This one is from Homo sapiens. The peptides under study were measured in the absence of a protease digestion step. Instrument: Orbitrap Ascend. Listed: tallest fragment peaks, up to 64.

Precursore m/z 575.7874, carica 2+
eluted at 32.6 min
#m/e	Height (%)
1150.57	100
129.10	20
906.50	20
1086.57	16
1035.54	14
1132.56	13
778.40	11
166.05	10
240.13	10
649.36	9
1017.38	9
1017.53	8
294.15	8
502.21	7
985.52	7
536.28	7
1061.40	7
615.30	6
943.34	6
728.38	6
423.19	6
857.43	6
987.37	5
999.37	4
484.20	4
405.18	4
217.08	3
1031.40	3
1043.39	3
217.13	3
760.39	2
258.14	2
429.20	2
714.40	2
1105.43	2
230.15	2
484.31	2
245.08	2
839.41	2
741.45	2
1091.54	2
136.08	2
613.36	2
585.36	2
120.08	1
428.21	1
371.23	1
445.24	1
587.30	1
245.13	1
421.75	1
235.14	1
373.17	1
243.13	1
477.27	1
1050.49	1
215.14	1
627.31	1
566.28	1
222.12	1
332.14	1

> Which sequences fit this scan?
DEKELIEKM(+15.99)
Est. probability: 99%

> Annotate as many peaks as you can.
166.05 (y1), 294.15 (y2), 423.19 (y3), 536.28 (y4), 649.36 (y5), 778.40 (y6), 906.50 (y7), 1035.54 (y8), 245.08 (b2), 373.17 (b3), 502.21 (b4), 615.30 (b5), 728.38 (b6), 857.43 (b7), 985.52 (b8), 230.15 (y2-CH4SO), 405.18 (y3-H2O), 585.36 (y5-CH4SO), 714.40 (y6-CH4SO), 760.39 (y6-H2O), 445.24 (y7-NH3^2), 1017.53 (y8-H2O), 484.20 (b4-H2O), 839.41 (b7-H2O), 217.08 (a2), 587.30 (a5), 1150.57 (parent), 371.23 (internal-KEL), 484.31 (internal-KELI)

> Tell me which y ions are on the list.
y1, y2, y3, y4, y5, y6, y7 and y8.

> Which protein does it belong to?
ADP-ribosylation factor-like protein 8A (ARL8A, Q96BM9), residues 139 to 147.